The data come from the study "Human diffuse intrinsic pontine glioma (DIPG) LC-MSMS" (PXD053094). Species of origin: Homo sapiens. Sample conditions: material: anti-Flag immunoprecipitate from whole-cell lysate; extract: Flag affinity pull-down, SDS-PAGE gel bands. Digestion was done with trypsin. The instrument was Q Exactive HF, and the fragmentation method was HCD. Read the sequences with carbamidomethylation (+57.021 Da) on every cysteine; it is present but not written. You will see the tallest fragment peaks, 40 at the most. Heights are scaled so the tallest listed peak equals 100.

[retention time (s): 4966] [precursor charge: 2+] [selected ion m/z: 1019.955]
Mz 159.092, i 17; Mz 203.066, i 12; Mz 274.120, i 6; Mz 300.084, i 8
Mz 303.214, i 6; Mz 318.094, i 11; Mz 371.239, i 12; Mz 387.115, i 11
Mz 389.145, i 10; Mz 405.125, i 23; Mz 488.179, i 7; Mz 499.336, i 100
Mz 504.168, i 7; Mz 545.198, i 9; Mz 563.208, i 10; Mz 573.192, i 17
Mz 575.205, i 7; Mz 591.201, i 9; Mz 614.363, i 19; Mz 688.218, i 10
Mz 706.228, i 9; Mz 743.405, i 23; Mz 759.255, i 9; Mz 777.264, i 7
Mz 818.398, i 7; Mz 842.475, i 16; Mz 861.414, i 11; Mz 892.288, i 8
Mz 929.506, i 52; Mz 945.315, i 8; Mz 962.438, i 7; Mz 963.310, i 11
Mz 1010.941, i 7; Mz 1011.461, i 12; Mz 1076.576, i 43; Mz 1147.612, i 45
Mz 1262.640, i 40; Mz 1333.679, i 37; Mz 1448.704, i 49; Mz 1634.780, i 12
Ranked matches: {"DSDSWDADAFSVEDPVRK": "near certain"}
Chemical formula: C87H127N23O34; Share of listed intensity explained: 90%; Backbone bonds with an ion: 15 of 17; From protein: Eukaryotic translation initiation factor 3 subunit J (EIF3J, O75822); Protein positions: 10-27; Observed mass: 2037.895 Da; Cleavage: one end was not made by the enzyme; Order not fixed by the main ion series: P15-V16, R17-K18
Peaks accounted for: y2 303.214; y4 499.336; y5 614.363; y6 743.405; y7 842.475; y8 929.506; y9 1076.576; y10 1147.612; y11 1262.640; y12 1333.679; y13 1448.704; y14 1634.780; y15 2+ 861.414; y17 2+ 962.438; b2 203.066; b3 318.094; b4 405.125; b5 591.201; b6 706.228; b7 777.264; b3-H2O 300.084; b4-H2O 387.115; b5-H2O 573.192; b6-H2O 688.218; b7-H2O 759.255; b9-H2O 945.315; a5 563.208; precursor-H2O 2+ 1010.941; internal SW 274.120; internal DSW 389.145; internal WDAD 488.179; immonium W 159.092